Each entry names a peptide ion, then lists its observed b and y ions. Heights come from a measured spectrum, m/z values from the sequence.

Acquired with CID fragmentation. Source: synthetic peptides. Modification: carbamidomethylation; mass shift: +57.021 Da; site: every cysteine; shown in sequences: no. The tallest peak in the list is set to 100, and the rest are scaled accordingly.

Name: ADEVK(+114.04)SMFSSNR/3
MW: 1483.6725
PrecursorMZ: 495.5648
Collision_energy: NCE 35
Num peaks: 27
175.119 2 y1
187.071 13 b2
232.117 4 y4^2+
289.162 5 y2
305.651 26 y5^2+
316.114 14 b3
329.164 3 b5^2+
371.171 7 y6^2+
376.194 26 y3
415.182 48 b4
438.200 33 b7^2+
463.226 76 y4
511.734 8 b8^2+
535.756 40 y8^2+
555.250 10 b9^2+
585.290 32 y9^2+
598.766 4 b10^2+
610.294 100 y5
649.812 52 y10^2+
655.788 2 b11^2+
657.320 16 b5
707.325 9 y11^2+
741.335 3 y6
744.352 6 b6
828.367 3 y7
875.393 12 b7
1022.461 1 b8

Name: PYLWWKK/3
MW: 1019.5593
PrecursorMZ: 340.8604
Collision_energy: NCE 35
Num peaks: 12
147.113 8 y1
231.147 4 y3^2+
261.123 16 b2
275.208 14 y2
324.187 14 y4^2+
374.207 14 b3
380.729 42 y5^2+
437.734 4 b6^2+
461.287 34 y3
462.261 100 y6^2+
560.287 5 b4
647.366 27 y4

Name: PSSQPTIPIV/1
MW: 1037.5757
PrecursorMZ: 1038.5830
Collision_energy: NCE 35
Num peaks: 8
400.183 9 b4
441.307 3 y4
598.283 3 b6
639.408 13 y6
711.367 60 b7
808.420 14 b8
921.504 100 b9
941.530 1 y9

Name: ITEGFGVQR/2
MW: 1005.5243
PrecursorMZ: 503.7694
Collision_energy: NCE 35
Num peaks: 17
175.119 4 y1
215.139 28 b2
303.178 14 y2
344.182 4 b3
396.704 10 y7^2+
401.203 6 b4
402.246 6 y3
447.227 12 y8^2+
459.267 40 y4
548.271 13 b5
605.293 2 b6
606.336 16 y5
663.357 42 y6
704.361 4 b7
792.400 100 y7
832.420 5 b8
893.448 15 y8

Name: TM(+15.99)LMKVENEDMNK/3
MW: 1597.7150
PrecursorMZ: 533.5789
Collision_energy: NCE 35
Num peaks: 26
249.090 11 b2
261.156 2 y2
362.174 4 b3
375.658 2 y6^2+
392.196 6 y3
425.214 3 b7^2+
440.179 2 y7^2+
482.236 2 b8^2+
489.713 4 y8^2+
493.215 4 b4
507.223 10 y4
546.757 1 b9^2+
553.761 6 y9^2+
604.270 6 b10^2+
619.281 18 y10^2+
621.310 2 b5
636.266 3 y5
669.791 2 b11^2+
675.823 100 y11^2+
720.378 1 b6
726.812 1 b12^2+
749.341 9 y12^2+
750.309 9 y6
849.421 1 b7
879.351 3 y7
978.420 2 y8

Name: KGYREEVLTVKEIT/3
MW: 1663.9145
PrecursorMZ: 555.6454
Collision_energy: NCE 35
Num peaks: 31
233.150 7 y2
295.181 1 y5^2+
317.669 2 b5^2+
345.705 5 y6^2+
362.192 3 y3
382.190 13 b6^2+
402.247 4 y7^2+
431.725 21 b7^2+
451.781 8 y8^2+
488.267 44 b8^2+
490.287 20 y4
505.288 12 b4
516.303 100 y9^2+
538.790 67 b9^2+
580.824 2 y10^2+
588.325 52 b10^2+
589.356 21 y5
634.331 5 b5
652.372 36 b11^2+
658.875 7 y11^2+
690.403 34 y6
716.893 64 b12^2+
740.406 10 y12^2+
763.373 14 b6
768.917 70 y13^2+
773.435 69 b13^2+
803.487 13 y7
862.442 11 b7
902.556 3 y8
975.526 3 b8
1175.642 3 b10

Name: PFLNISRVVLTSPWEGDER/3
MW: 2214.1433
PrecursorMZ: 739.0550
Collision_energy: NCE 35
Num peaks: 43
245.128 3 b2
304.162 10 y2
358.213 3 b3
414.740 9 b7^2+
444.696 22 y7^2+
464.274 22 b8^2+
472.255 3 b4
476.210 7 y4
488.212 12 y8^2+
513.808 31 b9^2+
538.736 7 y9^2+
570.350 42 b10^2+
585.340 8 b5
595.278 9 y10^2+
605.253 10 y5
620.874 40 b11^2+
644.812 7 y11^2+
664.390 32 b12^2+
672.372 15 b6
694.346 15 y12^2+
712.917 11 b13^2+
772.397 4 y13^2+
791.332 13 y6
815.913 11 y14^2+
828.473 12 b7
870.478 17 b15^2+
872.455 7 y15^2+
888.385 100 y7
898.988 9 b16^2+
927.541 8 b8
929.476 13 y16^2+
956.502 10 b17^2+
975.417 32 y8
986.018 32 y17^2+
1021.023 7 b18^2+
1026.609 18 b9
1059.553 6 y18^2+
1076.464 22 y9
1139.693 8 b10
1189.548 14 y10
1240.741 6 b11
1288.617 1 y11
1327.773 8 b12

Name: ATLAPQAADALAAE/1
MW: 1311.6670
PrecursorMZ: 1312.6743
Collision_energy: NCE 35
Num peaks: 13
454.266 1 b5
582.325 3 b6
653.362 4 b7
724.399 8 b8
731.357 1 y8
839.426 13 b9
910.463 26 b10
956.468 100 y10
1023.547 58 b11
1027.505 21 y11
1094.584 74 b12
1140.589 6 y12
1165.621 65 b13

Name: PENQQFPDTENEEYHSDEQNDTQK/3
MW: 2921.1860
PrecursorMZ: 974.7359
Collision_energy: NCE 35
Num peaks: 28
341.146 8 b3
376.219 8 y3
469.204 8 b4
597.263 8 b5
601.258 10 y10^2+
733.348 5 y6
744.331 18 b6
862.390 10 y7
868.853 2 y14^2+
929.879 5 b15^2+
933.375 8 y15^2+
956.411 25 b8
983.898 2 y16^2+
1030.909 5 b17^2+
1041.412 5 y17^2+
1064.449 15 y9
1089.938 100 y18^2+
1095.430 2 b18^2+
1163.473 52 y19^2+
1186.501 2 b10
1201.508 10 y10
1216.481 2 b20^2+
1227.502 5 y20^2+
1273.994 8 b21^2+
1291.531 2 y21^2+
1324.518 5 b22^2+
1348.553 12 y22^2+
1364.571 8 y11

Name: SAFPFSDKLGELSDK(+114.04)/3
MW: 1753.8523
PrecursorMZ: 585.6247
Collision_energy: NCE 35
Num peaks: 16
261.156 13 y1
306.145 13 b3
376.183 2 y2
463.215 3 y3
525.766 1 b10^2+
559.788 3 y9^2+
576.299 4 y4
603.304 2 y10^2+
637.298 1 b6
646.830 3 b12^2+
676.838 3 y11^2+
690.346 2 b13^2+
725.365 100 y12^2+
747.859 5 b14^2+
762.363 2 y6
798.899 65 y13^2+